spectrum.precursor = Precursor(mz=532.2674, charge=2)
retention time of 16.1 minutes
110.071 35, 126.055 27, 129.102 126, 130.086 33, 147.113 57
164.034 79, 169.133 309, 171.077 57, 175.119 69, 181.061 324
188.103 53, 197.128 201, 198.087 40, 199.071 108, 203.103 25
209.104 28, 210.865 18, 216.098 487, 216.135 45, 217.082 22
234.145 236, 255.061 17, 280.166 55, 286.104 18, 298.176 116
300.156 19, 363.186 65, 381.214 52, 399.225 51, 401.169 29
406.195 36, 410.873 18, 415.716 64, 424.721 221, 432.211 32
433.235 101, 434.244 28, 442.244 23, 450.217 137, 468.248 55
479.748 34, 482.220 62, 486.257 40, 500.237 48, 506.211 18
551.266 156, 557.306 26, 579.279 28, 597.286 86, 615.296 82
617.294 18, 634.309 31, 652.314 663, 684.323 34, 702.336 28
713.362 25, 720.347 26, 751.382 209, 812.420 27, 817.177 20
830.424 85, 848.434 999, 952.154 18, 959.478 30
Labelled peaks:
m/z 129.102: y1-H2O
m/z 130.086: y1-NH3
m/z 147.113: y1
m/z 169.133: int(PV-CO)
m/z 188.103: a2
m/z 197.128: int(PV)
m/z 198.087: b2-H2O
m/z 199.071: b2-NH3
m/z 203.103: int(TT)
m/z 216.098: b2
m/z 216.135: y2-H2O
m/z 217.082: int(SE)
m/z 234.145: y2
m/z 280.166: int(PVT-H2O)
m/z 298.176: int(PVT)
m/z 363.186: y3
m/z 399.225: int(PVTT)
m/z 415.716: y8-H2O++
m/z 424.721: y8++
m/z 432.211: y4-H2O
m/z 450.217: y4
m/z 479.748: y9-H2O++
m/z 486.257: int(PVTTS)
m/z 551.266: y5
m/z 597.286: b6-NH3
m/z 615.296: int(PVTTSE)
m/z 634.309: y6-H2O
m/z 652.314: y6
m/z 684.323: b7-NH3
m/z 751.382: y7
m/z 830.424: y8-H2O
m/z 848.434: y8
Best match: SQPVTTSESK
Confidence: 99%
Alternative assignments: none close
Modified residues: none
Molecular formula: C43H74N12O19
Monoisotopic mass: 1062.5193 Da
Precursor error: +0.9 ppm
Protein match: PHD finger protein 3 (PHF3, Q92576)
Species: Homo sapiens
Neutral mass: 1062.520 Da
Order not fixed by the main ion series: S1-Q2

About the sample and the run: Species sampled: Homo sapiens. Digest: trypsin. Dissociation method: HCD.